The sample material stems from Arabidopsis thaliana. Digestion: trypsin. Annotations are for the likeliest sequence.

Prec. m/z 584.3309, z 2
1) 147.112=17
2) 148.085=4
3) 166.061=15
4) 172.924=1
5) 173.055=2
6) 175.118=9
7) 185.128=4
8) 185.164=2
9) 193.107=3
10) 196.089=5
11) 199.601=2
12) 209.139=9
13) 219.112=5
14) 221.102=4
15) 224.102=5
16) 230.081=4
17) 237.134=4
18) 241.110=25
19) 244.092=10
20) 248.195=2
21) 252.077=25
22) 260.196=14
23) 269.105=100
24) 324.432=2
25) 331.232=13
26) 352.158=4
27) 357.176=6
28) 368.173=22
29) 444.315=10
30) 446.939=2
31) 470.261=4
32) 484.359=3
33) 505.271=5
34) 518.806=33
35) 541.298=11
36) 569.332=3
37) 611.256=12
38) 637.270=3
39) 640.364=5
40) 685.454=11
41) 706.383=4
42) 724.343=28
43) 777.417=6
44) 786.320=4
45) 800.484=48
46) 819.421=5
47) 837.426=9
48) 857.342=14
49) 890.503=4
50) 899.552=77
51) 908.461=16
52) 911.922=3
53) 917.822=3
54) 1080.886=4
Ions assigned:
147.112	y1+
260.196	y2+
331.232	y3+
444.315	y4+
685.454	y7+
800.484	y8+
899.552	y9+
518.806	y10++
269.105	b2+
368.173	b3+
611.256	b6+
724.343	b7+
837.426	b8+
908.461	b9+
819.421	b8-H2O+
241.110	a2+
173.055	int DG
185.128	int AL
209.139	int HV-CO
237.134	int HV
244.092	int DGA
352.158	int HVD
357.176	int DGAL
Best candidate: MHVDGALLALK (confidence 99%)
Mods: none | Elemental formula: C52H90N14O14S | Calculated monoisotopic mass: 1166.6482 Da | Intensity explained: 74% | Bond coverage: 9 of 10 | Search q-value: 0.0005 | From protein: UBP1-associated protein 2C (UBA2C, Q9LKA4) | Termini: one end was not made by the enzyme